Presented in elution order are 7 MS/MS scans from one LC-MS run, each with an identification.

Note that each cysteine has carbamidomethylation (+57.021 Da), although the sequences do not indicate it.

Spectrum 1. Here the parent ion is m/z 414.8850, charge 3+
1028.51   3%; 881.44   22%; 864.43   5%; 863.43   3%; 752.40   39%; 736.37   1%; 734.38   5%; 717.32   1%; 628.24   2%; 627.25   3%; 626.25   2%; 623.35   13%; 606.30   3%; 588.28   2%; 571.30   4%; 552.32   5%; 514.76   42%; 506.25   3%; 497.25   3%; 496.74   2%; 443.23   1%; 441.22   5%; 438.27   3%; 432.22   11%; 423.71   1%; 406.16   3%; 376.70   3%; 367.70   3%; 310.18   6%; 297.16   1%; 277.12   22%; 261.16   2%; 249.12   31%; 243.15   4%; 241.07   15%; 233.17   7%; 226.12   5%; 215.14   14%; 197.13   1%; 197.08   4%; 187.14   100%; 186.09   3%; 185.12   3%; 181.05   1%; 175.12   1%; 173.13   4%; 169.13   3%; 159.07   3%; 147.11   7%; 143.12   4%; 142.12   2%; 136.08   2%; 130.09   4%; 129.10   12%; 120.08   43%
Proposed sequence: TLFEEANKKY [0.99]
Calculated mass: 1241.6292 Da
Protein: Testis-expressed protein 9 (TEX9, Q8N6V9)
Neutral mass: 1241.633 Da
Peaks accounted for:
m/z 120.08: imm. F
m/z 136.08: imm. Y
m/z 187.14: a2
m/z 197.13: b2-H2O
m/z 215.14: b2
m/z 233.17: int(LF-CO)
m/z 243.15: int(NK)
m/z 249.12: int(FE-CO)
m/z 261.16: int(LF)
m/z 277.12: int(FE)
m/z 310.18: y2
m/z 367.70: y6-H2O++
m/z 376.70: y6++
m/z 406.16: int(FEE)
m/z 432.22: y7-H2O++
m/z 438.27: y3
m/z 441.22: y7++
m/z 443.23: int(EANK)
m/z 506.25: y8-NH3++
m/z 514.76: y8++
m/z 552.32: y4
m/z 571.30: y9++
m/z 623.35: y5
m/z 752.40: y6
m/z 863.43: y7-H2O
m/z 881.44: y7
m/z 1028.51: y8

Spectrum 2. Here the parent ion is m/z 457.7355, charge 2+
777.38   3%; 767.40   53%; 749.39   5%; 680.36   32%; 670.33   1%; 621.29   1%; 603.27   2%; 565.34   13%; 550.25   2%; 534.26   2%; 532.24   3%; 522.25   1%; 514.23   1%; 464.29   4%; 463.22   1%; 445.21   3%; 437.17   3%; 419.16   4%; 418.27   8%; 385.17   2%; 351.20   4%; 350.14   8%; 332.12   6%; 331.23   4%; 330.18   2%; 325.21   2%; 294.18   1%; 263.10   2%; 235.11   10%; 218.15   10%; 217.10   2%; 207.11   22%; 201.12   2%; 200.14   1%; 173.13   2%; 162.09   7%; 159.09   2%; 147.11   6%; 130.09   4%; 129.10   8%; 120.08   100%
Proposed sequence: FSDFSLAK [0.99]
Calculated mass: 913.4545 Da
Protein: Testis-expressed protein 9 (TEX9, Q8N6V9)
Neutral mass: 913.456 Da
Peaks accounted for:
m/z 120.08: imm. F
m/z 129.10: y1-H2O
m/z 130.09: y1-NH3
m/z 147.11: y1
m/z 200.14: y2-H2O
m/z 201.12: y2-NH3
m/z 207.11: a2
m/z 217.10: b2-H2O
m/z 218.15: y2
m/z 235.11: b2
m/z 263.10: int(DF)
m/z 331.23: y3
m/z 332.12: b3-H2O
m/z 350.14: b3
m/z 418.27: y4
m/z 437.17: int(SDFS)
m/z 463.22: int(DFSL)
m/z 565.34: y5
m/z 680.36: y6
m/z 749.39: y7-H2O
m/z 767.40: y7

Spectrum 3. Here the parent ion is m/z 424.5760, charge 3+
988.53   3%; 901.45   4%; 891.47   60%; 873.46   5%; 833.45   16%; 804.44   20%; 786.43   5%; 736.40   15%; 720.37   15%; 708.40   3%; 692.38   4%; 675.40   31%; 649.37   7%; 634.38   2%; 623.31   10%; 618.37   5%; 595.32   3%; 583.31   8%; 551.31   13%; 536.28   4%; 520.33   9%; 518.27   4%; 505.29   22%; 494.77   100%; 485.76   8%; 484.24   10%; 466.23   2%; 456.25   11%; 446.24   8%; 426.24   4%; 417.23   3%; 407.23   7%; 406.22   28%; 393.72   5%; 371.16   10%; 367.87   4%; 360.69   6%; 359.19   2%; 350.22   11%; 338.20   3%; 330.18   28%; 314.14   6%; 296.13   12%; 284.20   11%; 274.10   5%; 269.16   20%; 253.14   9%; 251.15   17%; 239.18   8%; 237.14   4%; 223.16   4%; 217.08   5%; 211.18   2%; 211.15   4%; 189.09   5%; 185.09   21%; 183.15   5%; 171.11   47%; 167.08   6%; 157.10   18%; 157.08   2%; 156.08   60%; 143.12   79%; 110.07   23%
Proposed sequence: GLLPSEGIVHLH [0.99]
Calculated mass: 1270.7034 Da
Protein: Testis-expressed protein 9 (TEX9, Q8N6V9)
Neutral mass: 1270.706 Da
Peaks accounted for:
m/z 110.07: imm. H
m/z 143.12: a2
m/z 156.08: y1
m/z 157.10: int(PS-CO)
m/z 167.08: int(PS-H2O)
m/z 171.11: b2
m/z 183.15: int(LP-CO)
m/z 185.09: int(PS)
m/z 189.09: int(SE-CO)
m/z 211.15: int(LP)
m/z 217.08: int(SE)
m/z 237.14: int(VH)
m/z 251.15: y2-H2O
m/z 269.16: y2
m/z 274.10: int(SEG)
m/z 284.20: b3
m/z 296.13: int(PSE-H2O)
m/z 314.14: int(PSE)
m/z 330.18: y9+++
m/z 338.20: y6++
m/z 350.22: int(IVH)
m/z 367.87: y10+++
m/z 371.16: int(PSEG)
m/z 393.72: y7-H2O++
m/z 406.22: y3
m/z 446.24: y8++
m/z 484.24: int(PSEGI)
m/z 485.76: y9-H2O++
m/z 494.77: y9++
m/z 505.29: y4
m/z 551.31: y10++
m/z 583.31: int(PSEGIV)
m/z 618.37: y5
m/z 675.40: y6
m/z 786.43: y7-H2O
m/z 804.44: y7
m/z 873.46: y8-H2O
m/z 891.47: y8
m/z 988.53: y9

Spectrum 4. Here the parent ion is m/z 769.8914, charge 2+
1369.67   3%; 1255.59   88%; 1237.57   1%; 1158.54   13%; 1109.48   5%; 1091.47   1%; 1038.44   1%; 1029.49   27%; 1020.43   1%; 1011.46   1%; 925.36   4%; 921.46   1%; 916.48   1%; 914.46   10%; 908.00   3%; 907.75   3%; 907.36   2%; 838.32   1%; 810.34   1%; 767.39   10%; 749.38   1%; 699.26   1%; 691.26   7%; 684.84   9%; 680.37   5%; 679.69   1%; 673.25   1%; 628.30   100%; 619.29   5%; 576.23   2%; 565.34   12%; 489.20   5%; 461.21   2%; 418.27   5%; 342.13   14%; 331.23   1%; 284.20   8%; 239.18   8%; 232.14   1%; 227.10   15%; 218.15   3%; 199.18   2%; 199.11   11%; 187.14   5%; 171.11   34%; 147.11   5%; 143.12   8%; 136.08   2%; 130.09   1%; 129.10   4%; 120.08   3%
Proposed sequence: VAIPEDFSDFSLAK [0.99]
Calculated mass: 1537.7664 Da
Protein: Testis-expressed protein 9 (TEX9, Q8N6V9)
Neutral mass: 1537.768 Da
Peaks accounted for:
m/z 120.08: imm. F
m/z 129.10: y1-H2O
m/z 130.09: y1-NH3
m/z 143.12: a2
m/z 147.11: y1
m/z 171.11: b2
m/z 199.11: int(PE-CO)
m/z 218.15: y2
m/z 227.10: int(PE)
m/z 284.20: b3
m/z 331.23: y3
m/z 342.13: int(PED)
m/z 418.27: y4
m/z 489.20: int(PEDF)
m/z 565.34: y5
m/z 576.23: int(PEDFS)
m/z 619.29: y11-H2O++
m/z 628.30: y11++
m/z 680.37: y6
m/z 684.84: y12++
m/z 691.26: int(PEDFSD)
m/z 749.38: y7-H2O
m/z 767.39: y7
m/z 914.46: y8
m/z 1029.49: y9
m/z 1158.54: y10
m/z 1237.57: y11-H2O
m/z 1255.59: y11

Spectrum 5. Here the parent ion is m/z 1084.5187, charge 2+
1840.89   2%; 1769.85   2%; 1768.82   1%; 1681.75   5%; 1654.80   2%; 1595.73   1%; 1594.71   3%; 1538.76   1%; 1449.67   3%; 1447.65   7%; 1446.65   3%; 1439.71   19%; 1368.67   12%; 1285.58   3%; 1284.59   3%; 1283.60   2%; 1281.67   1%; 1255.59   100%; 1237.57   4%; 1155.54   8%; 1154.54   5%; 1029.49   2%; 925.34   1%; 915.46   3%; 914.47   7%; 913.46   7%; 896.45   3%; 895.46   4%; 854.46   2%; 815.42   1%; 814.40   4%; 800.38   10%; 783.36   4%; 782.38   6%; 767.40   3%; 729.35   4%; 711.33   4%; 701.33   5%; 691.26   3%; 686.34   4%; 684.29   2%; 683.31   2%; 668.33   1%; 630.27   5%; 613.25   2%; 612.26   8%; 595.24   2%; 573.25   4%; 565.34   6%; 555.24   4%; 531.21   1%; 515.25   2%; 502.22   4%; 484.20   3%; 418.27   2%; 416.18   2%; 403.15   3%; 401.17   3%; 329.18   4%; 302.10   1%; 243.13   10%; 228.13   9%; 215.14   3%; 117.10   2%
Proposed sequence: VQTADDVAIPEDFSDFSLAK [0.90]
Calculated mass: 2167.0321 Da
Protein: Testis-expressed protein 9 (TEX9, Q8N6V9)
Neutral mass: 2167.023 Da
Peaks accounted for:
m/z 228.13: b2
m/z 302.10: int(ADD)
m/z 329.18: b3
m/z 401.17: int(ADDV)
m/z 403.15: int(TADD)
m/z 416.18: int(QTAD)
m/z 418.27: y4
m/z 515.25: b5
m/z 565.34: y5
m/z 612.26: b6-H2O
m/z 613.25: b6-NH3
m/z 630.27: b6
m/z 691.26: int(PEDFSD)
m/z 711.33: b7-H2O
m/z 729.35: b7
m/z 767.40: y7
m/z 782.38: b8-H2O
m/z 783.36: b8-NH3
m/z 800.38: b8
m/z 895.46: b9-H2O
m/z 896.45: b9-NH3
m/z 913.46: b9
m/z 914.47: y8
m/z 1029.49: y9
m/z 1237.57: b12-NH3
m/z 1255.59: y11
m/z 1368.67: y12
m/z 1439.71: y13
m/z 1538.76: y14
m/z 1768.82: y16

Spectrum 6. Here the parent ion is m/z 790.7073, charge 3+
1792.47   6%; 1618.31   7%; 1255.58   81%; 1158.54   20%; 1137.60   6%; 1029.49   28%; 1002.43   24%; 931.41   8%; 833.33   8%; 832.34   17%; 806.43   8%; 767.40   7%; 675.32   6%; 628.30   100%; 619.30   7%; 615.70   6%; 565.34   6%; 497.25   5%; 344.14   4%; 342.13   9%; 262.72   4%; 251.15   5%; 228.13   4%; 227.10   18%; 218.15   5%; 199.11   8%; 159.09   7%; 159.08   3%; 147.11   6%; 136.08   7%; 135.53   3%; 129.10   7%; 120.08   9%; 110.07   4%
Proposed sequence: SDVQTADDVAIPEDFSDFSLAK [0.90]
Calculated mass: 2369.0911 Da
Protein: Testis-expressed protein 9 (TEX9, Q8N6V9)
Neutral mass: 2369.100 Da
Peaks accounted for:
m/z 120.08: imm. F
m/z 129.10: y1-H2O
m/z 147.11: y1
m/z 199.11: int(PE-CO)
m/z 218.15: y2
m/z 227.10: int(PE)
m/z 228.13: int(VQ)
m/z 342.13: int(PED)
m/z 565.34: y5
m/z 619.30: y11-H2O++
m/z 628.30: y11++
m/z 767.40: y7
m/z 832.34: b8
m/z 931.41: b9
m/z 1002.43: b10
m/z 1029.49: y9
m/z 1158.54: y10
m/z 1255.58: y11

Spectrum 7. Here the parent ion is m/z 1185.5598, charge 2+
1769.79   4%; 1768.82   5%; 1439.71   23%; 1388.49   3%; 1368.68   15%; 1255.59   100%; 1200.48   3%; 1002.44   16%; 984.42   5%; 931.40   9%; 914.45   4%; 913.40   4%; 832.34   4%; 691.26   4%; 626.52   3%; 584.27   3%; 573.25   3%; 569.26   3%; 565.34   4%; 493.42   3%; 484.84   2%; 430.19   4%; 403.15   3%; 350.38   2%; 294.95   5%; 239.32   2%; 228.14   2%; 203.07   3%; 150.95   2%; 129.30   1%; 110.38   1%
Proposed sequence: SDVQTADDVAIPEDFSDFSLAK [0.90]
Calculated mass: 2369.0911 Da
Protein: Testis-expressed protein 9 (TEX9, Q8N6V9)
Neutral mass: 2369.105 Da
Peaks accounted for:
m/z 203.07: b2
m/z 228.14: int(VQ)
m/z 403.15: int(TADD)
m/z 430.19: b4
m/z 565.34: y5
m/z 584.27: b6-H2O
m/z 691.26: int(PEDFSD)
m/z 832.34: b8
m/z 913.40: b9-H2O
m/z 914.45: y8
m/z 931.40: b9
m/z 984.42: b10-H2O
m/z 1002.44: b10
m/z 1255.59: y11
m/z 1368.68: y12
m/z 1439.71: y13
m/z 1768.82: y16

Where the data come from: Source species: Homo sapiens. Fragmentation technique: HCD.